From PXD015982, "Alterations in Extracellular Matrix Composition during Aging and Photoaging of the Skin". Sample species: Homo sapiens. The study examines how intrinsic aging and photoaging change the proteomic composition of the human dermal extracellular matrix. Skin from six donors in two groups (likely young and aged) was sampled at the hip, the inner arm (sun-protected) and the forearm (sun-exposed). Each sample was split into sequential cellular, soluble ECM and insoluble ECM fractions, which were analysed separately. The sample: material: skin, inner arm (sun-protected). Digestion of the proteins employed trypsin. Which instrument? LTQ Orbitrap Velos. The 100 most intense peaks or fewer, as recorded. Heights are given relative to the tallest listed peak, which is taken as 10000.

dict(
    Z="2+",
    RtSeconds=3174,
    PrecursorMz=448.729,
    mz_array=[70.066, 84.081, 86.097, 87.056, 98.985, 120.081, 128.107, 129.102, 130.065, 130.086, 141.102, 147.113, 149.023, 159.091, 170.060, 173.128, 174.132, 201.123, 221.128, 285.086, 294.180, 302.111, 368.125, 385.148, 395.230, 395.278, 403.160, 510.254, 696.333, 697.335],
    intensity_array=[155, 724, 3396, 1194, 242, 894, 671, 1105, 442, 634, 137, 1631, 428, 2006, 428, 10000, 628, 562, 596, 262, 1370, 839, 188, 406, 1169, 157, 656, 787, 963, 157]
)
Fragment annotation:
147.113,y1 +K
294.180,y2 +F
395.230,y3 +T
510.254,y4 +D
696.333,y5 +W
201.123,b2 +SL
129.102,y1-H2O
130.086,y1-NH3
173.128,a2
302.111,int(WD)
385.148,int(WDT-H2O)
403.160,int(WDT)
84.081,Imm-K-NH3
86.097,Imm-L/I
120.081,Imm-F
159.091,Imm-W
174.132,a2 M+1
697.335,y5 M+1
Candidates:
  SLWDTFK, probability 0.99
Mods: none | Theoretical neutral mass: 895.4440 Da | Matched intensity: 85% | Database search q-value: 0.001 | From protein: Collagen alpha-5(VI) chain (COL6A5, A8TX70) | Taxon: Homo sapiens